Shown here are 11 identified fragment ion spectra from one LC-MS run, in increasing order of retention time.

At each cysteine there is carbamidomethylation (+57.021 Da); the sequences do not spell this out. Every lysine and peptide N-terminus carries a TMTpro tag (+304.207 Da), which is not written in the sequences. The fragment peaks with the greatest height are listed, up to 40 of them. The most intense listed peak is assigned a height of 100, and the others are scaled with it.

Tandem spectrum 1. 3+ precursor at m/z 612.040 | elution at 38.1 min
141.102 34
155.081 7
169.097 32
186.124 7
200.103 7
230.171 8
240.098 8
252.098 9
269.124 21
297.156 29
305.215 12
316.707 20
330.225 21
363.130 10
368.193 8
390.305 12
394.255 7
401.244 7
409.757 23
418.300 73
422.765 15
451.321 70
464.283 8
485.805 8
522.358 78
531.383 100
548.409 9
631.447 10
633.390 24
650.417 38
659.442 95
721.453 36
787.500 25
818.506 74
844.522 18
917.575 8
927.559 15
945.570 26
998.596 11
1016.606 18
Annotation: 451.321: y1, 522.358: y2, 650.417: y3, 721.453: y4, 818.506: y5, 409.757: y5²⁺, 418.300: b1, 531.383: b2, 659.442: b3, 787.500: b4, 844.522: b5, 945.570: b6, 1016.606: b7, 633.390: y3-NH3, 401.244: y5-NH3²⁺, 927.559: b6-H2O, 998.596: b7-H2O, 390.305: a1, 631.447: a3, 917.575: a6, 141.102: internal-AP-CO, 169.097: internal-AP, 200.103: internal-AQ, 297.156: internal-PAQ, 368.193: internal-APAQ, 305.215: tag ion
Candidate peptides:
1) LLQQGTAPAQAK - 99%
Bonds covered: 11 of 11

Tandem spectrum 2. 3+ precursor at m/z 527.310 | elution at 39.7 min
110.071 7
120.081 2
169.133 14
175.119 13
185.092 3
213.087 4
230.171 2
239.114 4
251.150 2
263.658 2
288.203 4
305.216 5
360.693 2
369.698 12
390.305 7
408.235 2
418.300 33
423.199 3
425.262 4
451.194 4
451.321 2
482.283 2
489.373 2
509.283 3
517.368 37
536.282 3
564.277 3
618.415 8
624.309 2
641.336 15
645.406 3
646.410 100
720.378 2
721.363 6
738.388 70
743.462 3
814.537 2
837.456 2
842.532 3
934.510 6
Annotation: 175.119: y1, 288.203: y2, 425.262: y3, 263.658: y4²⁺, 641.336: y5, 738.388: y6, 369.698: y6²⁺, 837.456: y7, 934.510: y8, 418.300: b1, 517.368: b2, 646.410: b3, 743.462: b4, 842.532: b5, 408.235: y3-NH3, 509.283: y4-NH3, 624.309: y5-NH3, 720.378: y6-H2O, 721.363: y6-NH3, 360.693: y6-H2O²⁺, 390.305: a1, 489.373: a2, 618.415: a3, 814.537: a5, 185.092: internal-PD-CO, 213.087: internal-PD, 239.114: internal-TH, 251.150: internal-HL, 451.194: internal-PDTH, 564.277: internal-PDTHL, 110.071: Imm-H, 305.216: tag ion
Candidate peptides:
1) LVEPVPDTHLR - 99%
Bonds covered: 10 of 10

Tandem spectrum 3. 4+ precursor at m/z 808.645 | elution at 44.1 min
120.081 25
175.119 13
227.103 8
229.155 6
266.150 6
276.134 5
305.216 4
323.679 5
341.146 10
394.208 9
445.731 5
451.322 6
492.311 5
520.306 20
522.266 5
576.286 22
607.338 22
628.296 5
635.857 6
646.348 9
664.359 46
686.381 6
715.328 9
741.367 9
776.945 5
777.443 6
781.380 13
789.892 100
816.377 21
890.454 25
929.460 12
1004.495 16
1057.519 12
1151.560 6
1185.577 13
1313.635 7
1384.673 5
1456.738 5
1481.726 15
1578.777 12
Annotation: 175.119: y1, 628.296: y5, 715.328: y6, 816.377: y7, 929.460: y8, 1057.519: y9, 1185.577: y10, 1313.635: y11, 1384.673: y12, 1481.726: y13, 741.367: y13²⁺, 1578.777: y14, 789.892: y14²⁺, 781.380: y21³⁺, 520.306: b3, 607.338: b4, 664.359: b5, 890.454: b7, 1004.495: b8, 1151.560: b9, 646.348: b5-H2O, 492.311: a3, 227.103: internal-PE, 266.150: internal-PPA, 276.134: internal-FQ, 341.146: internal-PEN, 394.208: internal-PPAQ, 522.266: internal-PPAQQ, 120.081: Imm-F, 305.216: tag ion
Candidate peptides:
1) SGASGPENFQVGSMPPAQQQITSGQMHR - 99%
Bonds covered: 17 of 27

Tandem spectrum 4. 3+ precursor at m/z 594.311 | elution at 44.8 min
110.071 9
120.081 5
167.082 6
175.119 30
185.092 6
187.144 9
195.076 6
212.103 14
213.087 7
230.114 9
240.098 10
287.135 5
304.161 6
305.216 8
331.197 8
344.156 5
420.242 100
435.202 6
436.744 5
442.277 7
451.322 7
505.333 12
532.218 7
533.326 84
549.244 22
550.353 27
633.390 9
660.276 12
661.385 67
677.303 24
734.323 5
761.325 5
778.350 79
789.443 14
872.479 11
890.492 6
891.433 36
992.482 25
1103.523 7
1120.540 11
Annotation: 175.119: y1, 304.161: y2, 435.202: y3, 549.244: y4, 677.303: y5, 778.350: y6, 891.433: y7, 992.482: y8, 1120.540: y9, 420.242: b1, 533.326: b2, 661.385: b3, 789.443: b4, 890.492: b5, 287.135: y2-NH3, 532.218: y4-NH3, 660.276: y5-NH3, 761.325: y6-NH3, 1103.523: y9-NH3, 872.479: b5-H2O, 505.333: a2, 633.390: a3, 212.103: internal-QT-H2O, 230.114: internal-QT, 344.156: internal-TQN, 305.216: tag ion
Candidate peptides:
1) DIQQTLTQNMER - 99%
Bonds covered: 11 of 11

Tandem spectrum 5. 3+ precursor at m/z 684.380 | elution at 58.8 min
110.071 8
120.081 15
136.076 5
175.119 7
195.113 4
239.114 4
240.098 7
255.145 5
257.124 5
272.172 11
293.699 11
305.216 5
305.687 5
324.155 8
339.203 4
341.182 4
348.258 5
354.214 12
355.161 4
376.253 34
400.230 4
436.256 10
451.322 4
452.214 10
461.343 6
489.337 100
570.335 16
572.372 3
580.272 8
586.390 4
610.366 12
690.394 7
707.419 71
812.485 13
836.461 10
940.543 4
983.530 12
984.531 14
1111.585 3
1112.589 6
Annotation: 175.119: y1, 272.172: y2, 400.230: y3, 610.366: y5, 305.687: y5²⁺, 707.419: y6, 354.214: y6²⁺, 836.461: y7, 983.530: y8, 1111.585: y9, 376.253: b1, 489.337: b2, 586.390: b3, 812.485: b5, 940.543: b6, 255.145: y2-NH3, 690.394: y6-NH3, 348.258: a1, 461.343: a2, 195.113: internal-PP, 257.124: internal-QQ, 324.155: internal-PPE, 339.203: internal-PLQ, 355.161: internal-PEQ, 436.256: internal-PPLQ, 452.214: internal-PPEQ, 580.272: internal-PPEQQ, 120.081: Imm-F, 305.216: tag ion, 984.531: y8+i
Candidate peptides:
1) ALPPEQQFEPPLQPR - 99%
Bonds covered: 12 of 14

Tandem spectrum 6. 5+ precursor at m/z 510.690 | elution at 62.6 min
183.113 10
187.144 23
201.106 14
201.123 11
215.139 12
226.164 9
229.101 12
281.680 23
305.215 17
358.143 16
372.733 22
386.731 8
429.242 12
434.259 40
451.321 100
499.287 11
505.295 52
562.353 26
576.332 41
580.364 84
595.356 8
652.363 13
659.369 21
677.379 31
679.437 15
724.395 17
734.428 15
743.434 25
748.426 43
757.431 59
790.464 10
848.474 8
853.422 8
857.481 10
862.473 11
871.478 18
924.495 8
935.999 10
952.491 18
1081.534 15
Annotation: 451.321: y1, 226.164: y1²⁺, 580.364: y2, 679.437: y3, 434.259: b1, 505.295: b2, 576.332: b3, 677.379: b4, 790.464: b5, 652.363: b9²⁺, 757.431: b11²⁺, 871.478: b13²⁺, 935.999: b14²⁺, 562.353: y2-H2O, 281.680: y2-H2O²⁺, 659.369: b4-H2O, 748.426: b11-H2O²⁺, 862.473: b13-H2O²⁺, 187.144: internal-TL-CO, 201.106: internal-PM-CO, 215.139: internal-TL, 229.101: internal-PM, 358.143: internal-PME, 305.215: tag ion
Candidate peptides:
1) EAATLEVERPLPMEVEK - 99%
Bonds covered: 11 of 16

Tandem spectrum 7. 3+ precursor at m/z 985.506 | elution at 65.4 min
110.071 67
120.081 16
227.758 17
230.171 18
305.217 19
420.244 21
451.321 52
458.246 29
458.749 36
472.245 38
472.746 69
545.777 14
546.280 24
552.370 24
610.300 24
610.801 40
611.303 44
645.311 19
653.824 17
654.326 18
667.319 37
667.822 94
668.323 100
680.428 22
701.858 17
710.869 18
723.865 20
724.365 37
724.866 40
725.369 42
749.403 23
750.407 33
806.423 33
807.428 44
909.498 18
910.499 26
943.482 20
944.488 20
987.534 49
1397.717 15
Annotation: 451.321: y1, 552.370: y2, 680.428: y3, 909.498: y5, 420.244: b1, 749.403: b4, 806.423: b5, 943.482: b6, 472.245: b6²⁺, 545.777: b7²⁺, 610.300: b8²⁺, 667.319: b9²⁺, 723.865: b10²⁺, 654.326: y9-NH3²⁺, 110.071: Imm-H, 120.081: Imm-F, 305.217: tag ion, 944.488: b6+i
Candidate peptides:
1) DLTDGHFENILADNSVNDQTK - 99%
Bonds covered: 12 of 20

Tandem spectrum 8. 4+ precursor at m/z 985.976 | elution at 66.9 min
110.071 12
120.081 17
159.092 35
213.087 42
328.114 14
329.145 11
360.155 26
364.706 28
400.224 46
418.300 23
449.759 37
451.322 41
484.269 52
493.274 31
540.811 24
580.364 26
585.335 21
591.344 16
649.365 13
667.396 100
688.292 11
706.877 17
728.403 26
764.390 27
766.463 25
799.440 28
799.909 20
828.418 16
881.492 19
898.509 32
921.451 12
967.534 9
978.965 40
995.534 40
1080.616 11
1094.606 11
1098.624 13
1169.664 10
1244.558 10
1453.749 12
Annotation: 451.322: y1, 580.364: y2, 667.396: y3, 766.463: y4, 881.492: y5, 995.534: y6, 1094.606: y7, 1453.749: y10, 591.344: b4, 728.403: b5, 364.706: b5²⁺, 799.440: b6, 400.224: b6²⁺, 898.509: b7, 449.759: b7²⁺, 493.274: b8²⁺, 1098.624: b9, 1169.664: b10, 585.335: b10²⁺, 649.365: b11²⁺, 706.877: b12²⁺, 764.390: b13²⁺, 799.909: b14²⁺, 828.418: b15²⁺, 921.451: b17²⁺, 978.965: b18²⁺, 1244.558: b22²⁺, 967.534: b8-H2O, 484.269: b8-H2O²⁺, 1080.616: b9-H2O, 540.811: b9-H2O²⁺, 213.087: internal-DP, 328.114: internal-DPD, 329.145: internal-VND, 360.155: internal-PDF, 688.292: internal-PDFVND, 110.071: Imm-H, 120.081: Imm-F, 159.092: Imm-W
Candidate peptides:
1) ASAGHAVSIAQDDAGADDWETDPDFVNDVSEK - 99%
Bonds covered: 22 of 31

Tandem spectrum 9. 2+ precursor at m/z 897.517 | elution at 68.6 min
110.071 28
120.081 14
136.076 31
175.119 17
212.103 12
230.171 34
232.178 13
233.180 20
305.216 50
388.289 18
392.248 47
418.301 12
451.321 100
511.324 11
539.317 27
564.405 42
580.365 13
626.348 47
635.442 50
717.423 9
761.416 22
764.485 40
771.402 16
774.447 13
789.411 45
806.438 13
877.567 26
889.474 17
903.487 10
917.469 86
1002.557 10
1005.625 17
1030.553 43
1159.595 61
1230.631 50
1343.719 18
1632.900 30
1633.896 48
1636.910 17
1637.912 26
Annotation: 451.321: y1, 564.405: y2, 635.442: y3, 764.485: y4, 877.567: y5, 1005.625: y6, 392.248: b1, 539.317: b2, 626.348: b3, 789.411: b4, 917.469: b5, 1030.553: b6, 1159.595: b7, 1230.631: b8, 1343.719: b9, 771.402: b4-H2O, 511.324: a2, 761.416: a4, 889.474: a5, 1002.557: a6, 120.081: Imm-F, 136.076: Imm-Y, 305.216: tag ion
Candidate peptides:
1) SFSYQLEALK - 99%
Bonds covered: 9 of 9

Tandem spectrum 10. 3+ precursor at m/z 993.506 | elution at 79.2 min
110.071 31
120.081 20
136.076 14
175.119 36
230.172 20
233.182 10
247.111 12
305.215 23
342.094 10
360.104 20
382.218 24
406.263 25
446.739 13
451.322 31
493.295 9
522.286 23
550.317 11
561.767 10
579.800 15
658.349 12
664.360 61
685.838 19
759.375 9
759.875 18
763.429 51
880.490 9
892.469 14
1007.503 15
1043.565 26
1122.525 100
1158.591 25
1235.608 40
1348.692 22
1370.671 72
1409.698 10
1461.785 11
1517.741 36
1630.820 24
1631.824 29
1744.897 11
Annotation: 175.119: y1, 1043.565: y5, 522.286: y5²⁺, 1158.591: y6, 579.800: y6²⁺, 1370.671: y8, 685.838: y8²⁺, 1517.741: y9, 759.375: y9²⁺, 1630.820: y10, 406.263: b1, 493.295: b2, 550.317: b3, 664.360: b4, 763.429: b5, 892.469: b6, 1007.503: b7, 1122.525: b8, 1235.608: b9, 1348.692: b10, 1461.785: b11, 342.094: internal-EDD-H2O, 360.104: internal-EDD, 120.081: Imm-F, 305.215: tag ion, 1631.824: y10+i
Candidate peptides:
1) TSGNVEDDLIIFPDDCEFKR - 99%
Bonds covered: 15 of 19

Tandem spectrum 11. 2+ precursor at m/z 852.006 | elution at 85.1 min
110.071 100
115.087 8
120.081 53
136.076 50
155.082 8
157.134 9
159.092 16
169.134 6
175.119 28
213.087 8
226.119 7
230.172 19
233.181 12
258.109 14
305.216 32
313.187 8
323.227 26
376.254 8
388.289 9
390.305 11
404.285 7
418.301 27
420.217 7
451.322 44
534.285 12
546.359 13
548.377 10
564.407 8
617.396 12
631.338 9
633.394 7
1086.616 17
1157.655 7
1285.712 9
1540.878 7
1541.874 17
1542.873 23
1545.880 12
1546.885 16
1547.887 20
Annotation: 175.119: y1, 420.217: y4, 1086.616: y10, 1157.655: y11, 1285.712: y12, 418.301: b1, 546.359: b2, 617.396: b3, 390.305: a1, 305.216: tag ion
Candidate peptides:
1) LQAPLTLLESSAR - 90%
Bonds covered: 5 of 12

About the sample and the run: Sample from Homo sapiens. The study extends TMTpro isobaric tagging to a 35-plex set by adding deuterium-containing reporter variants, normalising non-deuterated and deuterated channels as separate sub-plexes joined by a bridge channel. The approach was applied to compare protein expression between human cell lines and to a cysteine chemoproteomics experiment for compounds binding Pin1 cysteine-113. Recorded for this sample: material: cells. The protease here was trypsin. Precursor fragmentation: HCD.